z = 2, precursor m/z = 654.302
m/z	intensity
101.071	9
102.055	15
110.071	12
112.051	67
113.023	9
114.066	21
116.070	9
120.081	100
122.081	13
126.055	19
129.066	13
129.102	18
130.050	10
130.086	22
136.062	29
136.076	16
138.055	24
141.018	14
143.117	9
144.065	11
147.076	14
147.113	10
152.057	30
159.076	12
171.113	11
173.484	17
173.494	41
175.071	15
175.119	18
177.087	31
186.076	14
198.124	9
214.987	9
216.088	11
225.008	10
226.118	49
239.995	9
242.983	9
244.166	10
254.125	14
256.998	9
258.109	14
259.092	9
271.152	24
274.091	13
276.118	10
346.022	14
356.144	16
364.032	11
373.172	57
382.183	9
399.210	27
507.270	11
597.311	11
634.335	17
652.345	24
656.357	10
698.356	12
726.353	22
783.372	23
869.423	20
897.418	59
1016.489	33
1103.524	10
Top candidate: NRQPTEGNFSSA
Chance of being right: 99%
PTMs: none | Theoretical neutral mass: 1306.5902 Da | Matched intensity: 31% | Cleavages seen: 7 of 11 | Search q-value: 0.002 | Residues whose order the peaks leave open: N1-R2, P4-T5, F9-S10, S11-A12
Peak annotations:
177.087  y(2) +SA
271.152  b(2) +NR
399.210  b(3) +Q
597.311  b(5) +PT
726.353  b(6) +E
783.372  b(7) +G
897.418  b(8) +N
159.076  y(2)-H2O
254.125  b(2)-NH3
382.183  b(3)-NH3
698.356  a(6)
869.423  a(8)
101.071  immonium Q
102.055  immonium E
120.081  immonium F

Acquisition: Glycoproteomic method development for site-specific sequencing of chondroitin sulfate chains on proteoglycan core proteins from human urine of healthy individuals. Enriched glycopeptides from one urine sample were partially (30 s) or exhaustively (3 h) depolymerized with chondroitinase ABC, and a second sample was treated with heparinase only to analyse intact chondroitin sulfate glycopeptides. Experimental condition: organism: Homo sapiens; material: urine; clinical group: healthy; extract: strong anion exchange enriched chondroitin sulfate glycopeptides. Protease: trypsin. Spectra were recorded on Orbitrap Fusion using HCD fragmentation.